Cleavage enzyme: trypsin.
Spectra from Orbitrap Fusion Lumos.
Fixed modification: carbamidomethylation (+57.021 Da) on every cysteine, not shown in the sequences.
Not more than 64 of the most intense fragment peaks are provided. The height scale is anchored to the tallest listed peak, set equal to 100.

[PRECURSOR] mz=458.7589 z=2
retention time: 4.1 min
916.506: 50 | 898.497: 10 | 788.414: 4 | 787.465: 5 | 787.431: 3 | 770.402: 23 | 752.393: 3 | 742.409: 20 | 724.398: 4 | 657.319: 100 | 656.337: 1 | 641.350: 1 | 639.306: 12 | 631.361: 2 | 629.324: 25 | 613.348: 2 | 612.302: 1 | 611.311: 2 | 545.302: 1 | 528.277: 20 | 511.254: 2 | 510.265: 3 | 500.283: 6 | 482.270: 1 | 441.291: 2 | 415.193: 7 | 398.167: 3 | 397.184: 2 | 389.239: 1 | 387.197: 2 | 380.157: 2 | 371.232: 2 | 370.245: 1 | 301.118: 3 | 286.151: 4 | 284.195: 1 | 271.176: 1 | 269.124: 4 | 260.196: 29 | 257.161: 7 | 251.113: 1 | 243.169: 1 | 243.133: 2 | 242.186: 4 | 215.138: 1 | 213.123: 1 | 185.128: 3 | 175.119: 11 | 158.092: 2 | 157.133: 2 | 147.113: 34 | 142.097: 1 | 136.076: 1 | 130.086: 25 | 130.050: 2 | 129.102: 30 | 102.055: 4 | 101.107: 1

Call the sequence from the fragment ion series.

The precursor ion at m/z 458.7589 carries charge 2+, so its neutral mass is 915.503 Da.

y series | from C-terminus | start H2O + H+ (19.018):
y1 147.113: +128.095 = K
y2 260.196: +113.083 = L/I
y3 389.239: +129.043 = E
y5 631.361: +242.122 = possibly E + L/I, or K + N
y6 787.465: +156.104 = R
From: last y ion; to: whole peptide (MH+); difference: 129.05 = E

From a start of one proton (1.007), the b ions read from the N-terminal end:
b2 286.151: +285.144 = possibly E + R, or V + W
b3 415.193: +129.042 = E
b4 528.277: +113.084 = L/I
b5 657.319: +129.042 = E
b6 770.402: +113.083 = L/I
Remainder from the last b ion to MH+ minus water: 128.10 = K

ERELEIK matches; calculated mass 915.503 Da. The ladders do not distinguish L from I.

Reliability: highly likely
Alternative assignments: ERELELK - less likely
Assigned peaks under the best match: 147.113 is y1 | 260.196 is y2 | 389.239 is y3 | 631.361 is y5 | 787.465 is y6 | 286.151 is b2 | 415.193 is b3 | 528.277 is b4 | 657.319 is b5 | 770.402 is b6 | 129.102 is y1-H2O | 130.086 is y1-NH3 | 242.186 is y2-H2O | 243.169 is y2-NH3 | 371.232 is y3-H2O | 269.124 is b2-NH3 | 397.184 is b3-H2O | 398.167 is b3-NH3 | 510.265 is b4-H2O | 511.254 is b4-NH3 | 639.306 is b5-H2O | 752.393 is b6-H2O | 102.055 is a1 | 387.197 is a3 | 500.283 is a4 | 629.324 is a5 | 742.409 is a6 | 916.506 is precursor | 215.138 is EL-CO internal | 243.133 is EL internal | 101.107 is Imm-K